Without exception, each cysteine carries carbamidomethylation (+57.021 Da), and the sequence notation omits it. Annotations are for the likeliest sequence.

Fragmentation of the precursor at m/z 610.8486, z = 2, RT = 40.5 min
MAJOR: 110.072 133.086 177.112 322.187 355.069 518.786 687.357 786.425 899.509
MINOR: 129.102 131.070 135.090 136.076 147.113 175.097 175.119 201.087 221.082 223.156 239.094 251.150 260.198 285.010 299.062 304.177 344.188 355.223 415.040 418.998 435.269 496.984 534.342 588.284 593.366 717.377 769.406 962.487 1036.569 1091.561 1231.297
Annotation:
y1 175.119
y4 588.284
y5 687.357
y6 786.425
y7 899.509
y8 1036.569
y8^2 518.786
b3 322.187
b4 435.269
b5 534.342
y6-17 769.406
b3-18 304.177
int(IH-28) 223.156
int(IH) 251.150
imm H 110.072
Interpretation: AIHLVVFHER (almost certain)
Chemical formula: C57H89N17O13; Calculated monoisotopic mass: 1219.6826 Da; Order taken from the database: A1-I2, F7-E9

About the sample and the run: The material is from Homo sapiens. The fragmentation method was HCD.